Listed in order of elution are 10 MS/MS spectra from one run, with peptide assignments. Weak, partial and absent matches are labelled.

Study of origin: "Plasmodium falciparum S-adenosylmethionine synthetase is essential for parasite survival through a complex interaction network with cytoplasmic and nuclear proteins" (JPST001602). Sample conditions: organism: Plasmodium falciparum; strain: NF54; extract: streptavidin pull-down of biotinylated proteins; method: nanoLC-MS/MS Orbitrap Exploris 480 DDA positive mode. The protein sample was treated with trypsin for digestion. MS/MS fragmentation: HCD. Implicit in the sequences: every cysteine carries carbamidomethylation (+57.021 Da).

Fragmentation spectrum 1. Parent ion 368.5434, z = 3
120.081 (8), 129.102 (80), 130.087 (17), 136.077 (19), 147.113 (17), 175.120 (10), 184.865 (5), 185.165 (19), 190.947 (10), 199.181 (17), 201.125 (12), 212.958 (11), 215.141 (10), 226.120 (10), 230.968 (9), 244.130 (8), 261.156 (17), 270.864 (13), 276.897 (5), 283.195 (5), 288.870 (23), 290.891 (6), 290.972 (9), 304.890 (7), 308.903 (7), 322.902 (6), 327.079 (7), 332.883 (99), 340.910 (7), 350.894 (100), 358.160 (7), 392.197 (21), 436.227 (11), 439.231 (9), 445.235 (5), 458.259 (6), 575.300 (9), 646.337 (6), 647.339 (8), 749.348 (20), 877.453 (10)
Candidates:
1. LIKDEIMNK (prob. 0.95)
Formula: C48H86N12O15S
Calculated monoisotopic mass: 1102.6056 Da
Mass error: +2.5 ppm
Cleavages seen: 5 of 8
Ions assigned:
129.102,y1-18
130.087,y1-17
147.113,y1
199.181,a2
244.130,y2-17
261.156,y2
392.197,y3
439.231,y7^2+
749.348,y6
877.453,y7

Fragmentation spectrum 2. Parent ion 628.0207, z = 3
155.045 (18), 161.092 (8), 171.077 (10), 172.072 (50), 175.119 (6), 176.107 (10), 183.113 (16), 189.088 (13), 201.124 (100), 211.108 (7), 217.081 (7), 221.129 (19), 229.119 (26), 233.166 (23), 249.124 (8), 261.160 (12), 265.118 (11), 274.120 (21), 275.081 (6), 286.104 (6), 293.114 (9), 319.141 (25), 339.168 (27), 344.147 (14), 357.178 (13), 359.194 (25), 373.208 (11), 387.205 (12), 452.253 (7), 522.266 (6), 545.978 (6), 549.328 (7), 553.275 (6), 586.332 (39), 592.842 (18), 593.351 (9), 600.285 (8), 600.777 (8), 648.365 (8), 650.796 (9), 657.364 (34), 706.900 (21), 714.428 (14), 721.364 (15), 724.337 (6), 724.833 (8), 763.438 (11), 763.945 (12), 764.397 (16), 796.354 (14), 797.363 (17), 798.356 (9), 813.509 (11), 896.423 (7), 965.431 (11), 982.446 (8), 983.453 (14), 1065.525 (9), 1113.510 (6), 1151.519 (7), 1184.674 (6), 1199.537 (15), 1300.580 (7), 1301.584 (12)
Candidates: no peptide assigned
Several fragments fit a peptide of similar m/z: GNFLFTSESVNEGHPDK, charge 3, m/z 626.63; its peaks: b2 172.072, b3 319.141, y3 359.194, y5 553.275, y7 796.354, b9 983.453

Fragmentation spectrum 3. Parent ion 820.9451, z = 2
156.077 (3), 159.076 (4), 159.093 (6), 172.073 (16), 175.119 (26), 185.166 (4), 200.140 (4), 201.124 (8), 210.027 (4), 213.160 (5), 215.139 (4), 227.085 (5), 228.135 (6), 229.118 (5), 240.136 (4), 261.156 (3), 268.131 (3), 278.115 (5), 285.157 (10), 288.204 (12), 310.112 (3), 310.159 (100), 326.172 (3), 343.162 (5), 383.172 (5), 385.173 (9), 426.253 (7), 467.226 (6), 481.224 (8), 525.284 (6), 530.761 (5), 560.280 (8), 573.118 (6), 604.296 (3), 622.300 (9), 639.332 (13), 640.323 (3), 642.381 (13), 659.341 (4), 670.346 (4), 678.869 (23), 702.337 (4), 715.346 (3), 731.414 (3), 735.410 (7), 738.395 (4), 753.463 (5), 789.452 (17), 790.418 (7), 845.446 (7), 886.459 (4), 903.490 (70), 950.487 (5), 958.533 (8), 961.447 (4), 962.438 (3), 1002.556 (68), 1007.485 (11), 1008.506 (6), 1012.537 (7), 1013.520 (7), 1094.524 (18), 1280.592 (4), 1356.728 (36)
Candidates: none found

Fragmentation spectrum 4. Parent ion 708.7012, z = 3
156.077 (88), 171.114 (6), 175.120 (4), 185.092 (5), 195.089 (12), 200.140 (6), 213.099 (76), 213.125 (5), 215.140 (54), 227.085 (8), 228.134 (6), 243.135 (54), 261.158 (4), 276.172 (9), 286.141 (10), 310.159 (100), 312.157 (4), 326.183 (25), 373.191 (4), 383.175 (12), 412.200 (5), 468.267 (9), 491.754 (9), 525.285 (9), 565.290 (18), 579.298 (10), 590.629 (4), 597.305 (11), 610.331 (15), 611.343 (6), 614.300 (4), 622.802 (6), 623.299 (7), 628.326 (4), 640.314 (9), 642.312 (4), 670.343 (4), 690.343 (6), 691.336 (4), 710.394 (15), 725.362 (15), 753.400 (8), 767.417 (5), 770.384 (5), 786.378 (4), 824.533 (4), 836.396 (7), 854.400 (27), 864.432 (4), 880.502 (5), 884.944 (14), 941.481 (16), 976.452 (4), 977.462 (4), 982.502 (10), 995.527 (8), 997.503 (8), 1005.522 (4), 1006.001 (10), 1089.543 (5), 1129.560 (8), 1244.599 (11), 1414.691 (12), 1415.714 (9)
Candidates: unidentified

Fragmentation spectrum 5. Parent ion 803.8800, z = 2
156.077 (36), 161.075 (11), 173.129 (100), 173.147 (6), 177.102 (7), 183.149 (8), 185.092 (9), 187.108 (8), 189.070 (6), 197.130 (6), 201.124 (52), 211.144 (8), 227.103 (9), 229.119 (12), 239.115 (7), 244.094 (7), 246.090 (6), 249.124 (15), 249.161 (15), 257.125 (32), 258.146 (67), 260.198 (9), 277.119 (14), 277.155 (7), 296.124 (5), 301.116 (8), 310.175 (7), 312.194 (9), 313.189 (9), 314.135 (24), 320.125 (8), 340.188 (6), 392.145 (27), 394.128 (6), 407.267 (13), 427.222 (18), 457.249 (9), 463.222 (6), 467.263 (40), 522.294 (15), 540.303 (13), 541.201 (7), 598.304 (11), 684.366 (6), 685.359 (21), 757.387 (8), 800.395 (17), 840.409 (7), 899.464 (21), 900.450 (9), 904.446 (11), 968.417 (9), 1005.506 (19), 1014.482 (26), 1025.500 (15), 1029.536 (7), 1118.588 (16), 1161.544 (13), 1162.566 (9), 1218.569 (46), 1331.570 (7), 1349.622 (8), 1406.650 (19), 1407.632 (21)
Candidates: none found

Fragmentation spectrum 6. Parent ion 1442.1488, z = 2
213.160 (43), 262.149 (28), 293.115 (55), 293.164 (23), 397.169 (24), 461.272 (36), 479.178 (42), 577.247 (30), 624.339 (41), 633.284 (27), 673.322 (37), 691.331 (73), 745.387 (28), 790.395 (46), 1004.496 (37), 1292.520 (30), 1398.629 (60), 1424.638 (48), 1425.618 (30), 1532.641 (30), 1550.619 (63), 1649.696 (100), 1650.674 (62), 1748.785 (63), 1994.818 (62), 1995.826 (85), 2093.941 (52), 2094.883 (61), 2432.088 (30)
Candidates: no confident match

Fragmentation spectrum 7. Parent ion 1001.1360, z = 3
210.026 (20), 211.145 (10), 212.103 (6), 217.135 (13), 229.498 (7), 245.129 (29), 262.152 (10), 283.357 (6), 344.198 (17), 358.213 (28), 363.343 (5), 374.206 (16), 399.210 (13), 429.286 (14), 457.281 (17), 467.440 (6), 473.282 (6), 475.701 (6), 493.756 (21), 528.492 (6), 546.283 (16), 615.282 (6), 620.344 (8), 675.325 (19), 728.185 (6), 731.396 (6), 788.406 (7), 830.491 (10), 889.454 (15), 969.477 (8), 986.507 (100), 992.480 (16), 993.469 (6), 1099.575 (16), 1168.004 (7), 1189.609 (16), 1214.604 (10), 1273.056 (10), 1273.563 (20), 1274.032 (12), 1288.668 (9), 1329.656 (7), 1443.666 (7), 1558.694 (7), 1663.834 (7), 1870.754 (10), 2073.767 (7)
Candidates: no peptide assigned

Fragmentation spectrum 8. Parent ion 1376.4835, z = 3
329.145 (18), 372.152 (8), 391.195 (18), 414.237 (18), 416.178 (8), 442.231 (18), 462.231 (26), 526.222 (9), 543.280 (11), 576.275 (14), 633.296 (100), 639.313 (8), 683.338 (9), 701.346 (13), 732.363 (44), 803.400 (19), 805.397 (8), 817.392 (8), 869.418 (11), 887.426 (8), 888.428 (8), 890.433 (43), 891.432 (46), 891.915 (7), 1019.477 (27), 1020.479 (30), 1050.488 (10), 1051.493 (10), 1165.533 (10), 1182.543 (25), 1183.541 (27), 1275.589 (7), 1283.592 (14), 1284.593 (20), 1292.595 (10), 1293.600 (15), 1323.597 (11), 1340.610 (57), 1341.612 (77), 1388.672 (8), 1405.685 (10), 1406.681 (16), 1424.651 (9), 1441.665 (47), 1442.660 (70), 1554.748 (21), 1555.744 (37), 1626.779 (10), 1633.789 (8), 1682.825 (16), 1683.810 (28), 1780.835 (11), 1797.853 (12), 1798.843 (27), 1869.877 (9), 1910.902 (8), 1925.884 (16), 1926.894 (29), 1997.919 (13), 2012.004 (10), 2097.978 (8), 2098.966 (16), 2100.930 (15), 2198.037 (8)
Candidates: unidentified

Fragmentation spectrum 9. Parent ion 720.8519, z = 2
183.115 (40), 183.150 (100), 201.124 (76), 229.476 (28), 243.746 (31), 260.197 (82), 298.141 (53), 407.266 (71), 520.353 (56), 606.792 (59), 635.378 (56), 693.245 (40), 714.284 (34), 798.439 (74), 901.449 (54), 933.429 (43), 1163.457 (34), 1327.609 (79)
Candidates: no reliable match

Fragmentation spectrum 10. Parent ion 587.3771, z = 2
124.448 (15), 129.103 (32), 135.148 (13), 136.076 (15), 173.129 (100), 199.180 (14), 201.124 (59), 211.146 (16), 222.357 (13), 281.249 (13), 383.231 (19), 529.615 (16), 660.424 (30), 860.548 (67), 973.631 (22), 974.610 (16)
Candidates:
1. SIISLISTIVK (prob. 0.80)
Ions assigned:
129.103,y1-18
173.129,a2
201.124,b2
383.231,b4-18
660.424,y6
860.548,y8
973.631,y9